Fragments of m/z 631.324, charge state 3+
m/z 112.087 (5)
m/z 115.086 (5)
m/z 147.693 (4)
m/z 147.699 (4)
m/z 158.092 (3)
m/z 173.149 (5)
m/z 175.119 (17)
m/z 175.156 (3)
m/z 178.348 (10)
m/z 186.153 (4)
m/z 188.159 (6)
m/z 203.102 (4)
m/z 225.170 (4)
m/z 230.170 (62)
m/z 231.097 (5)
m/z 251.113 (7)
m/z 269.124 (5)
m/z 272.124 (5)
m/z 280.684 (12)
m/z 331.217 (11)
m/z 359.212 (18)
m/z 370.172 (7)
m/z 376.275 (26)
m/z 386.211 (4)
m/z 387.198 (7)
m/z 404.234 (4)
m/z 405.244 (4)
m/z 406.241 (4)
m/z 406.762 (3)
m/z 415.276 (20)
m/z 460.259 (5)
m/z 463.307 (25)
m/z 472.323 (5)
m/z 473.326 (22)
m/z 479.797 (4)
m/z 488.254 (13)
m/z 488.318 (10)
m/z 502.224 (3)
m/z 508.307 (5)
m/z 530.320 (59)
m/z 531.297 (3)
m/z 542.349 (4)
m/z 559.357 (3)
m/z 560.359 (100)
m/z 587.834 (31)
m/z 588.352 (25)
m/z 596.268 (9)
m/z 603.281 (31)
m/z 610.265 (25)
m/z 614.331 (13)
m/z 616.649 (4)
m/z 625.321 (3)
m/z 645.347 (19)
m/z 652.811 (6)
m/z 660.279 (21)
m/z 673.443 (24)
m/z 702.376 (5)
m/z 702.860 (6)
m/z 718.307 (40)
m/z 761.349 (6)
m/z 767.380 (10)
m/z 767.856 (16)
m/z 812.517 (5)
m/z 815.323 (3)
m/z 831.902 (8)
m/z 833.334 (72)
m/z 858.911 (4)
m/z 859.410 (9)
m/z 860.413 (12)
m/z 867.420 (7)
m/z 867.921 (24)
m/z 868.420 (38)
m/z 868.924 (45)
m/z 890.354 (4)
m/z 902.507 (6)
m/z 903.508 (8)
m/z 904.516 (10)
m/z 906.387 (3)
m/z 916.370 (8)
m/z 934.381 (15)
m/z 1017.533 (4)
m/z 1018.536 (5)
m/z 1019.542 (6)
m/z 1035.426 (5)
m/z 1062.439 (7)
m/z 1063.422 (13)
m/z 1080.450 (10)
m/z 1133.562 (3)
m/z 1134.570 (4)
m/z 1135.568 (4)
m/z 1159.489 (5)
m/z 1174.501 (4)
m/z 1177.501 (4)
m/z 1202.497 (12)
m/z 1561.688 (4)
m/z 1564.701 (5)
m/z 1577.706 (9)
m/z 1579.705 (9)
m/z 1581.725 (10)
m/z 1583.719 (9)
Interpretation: [TMT6plex]-EEDDDTERLPSK[TMT6plex] (firm)
Modified residues: a TMT 6/10/11-plex tag on the N-terminus and a TMT 6/10/11-plex tag on K12
Share of listed intensity explained: 57%
Bond coverage: 11 of 11
From protein: Protein canopy homolog 4 (CNPY4, Q8N129)
Location: 26-37
Organism: Homo sapiens
Precursor neutral mass: 1890.950 Da
Stretches of unproven order: none
Assignments: 376.28 [y1 +K[TMT6plex]]; 463.31 [y2 +S]; 560.36 [y3 +P]; 280.68 [y3^2+]; 673.44 [y4 +L]; 415.28 [y5^2+ +R]; 479.80 [y6^2+ +E]; 530.32 [y7^2+ +T]; 587.83 [y8^2+ +D]; 645.35 [y9^2+ +D]; 702.86 [y10^2+ +D]; 767.38 [y11^2+ +E]; 359.21 [b1 +[TMT6plex]-E]; 488.25 [b2 +E]; 603.28 [b3 +D]; 718.31 [b4 +D]; 833.33 [b5 +D]; 934.38 [b6 +T]; 1063.42 [b7 +E]; 610.27 [b8^2+ +R]; 542.35 [y3-H2O]; 812.52 [y5-NH3]; 406.76 [y5-NH3^2+]; 815.32 [b5-H2O]; 916.37 [b6-H2O]; 1202.50 [b8-NH3]; 331.22 [a1]; 460.26 [a2]; 906.39 [a6]; 1035.43 [a7]; 625.32 [parent-H2O^3+]; 203.10 [TE-CO internal]; 231.10 [TE internal]; 387.20 [TER internal]; 502.22 [DTER internal]; 112.09 [immonium R-NH3]; 230.17 [cleaved tag]

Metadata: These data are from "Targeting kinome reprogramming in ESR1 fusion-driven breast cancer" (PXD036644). Species in the dataset: Homo sapiens and Mus musculus. Recorded for this sample: material: patient-derived xenograft tumor; clinical group: ER-positive breast cancer; fraction: 04. The proteins underwent trypsin digestion. MS2 spectra: HCD, acquired on LTQ Orbitrap.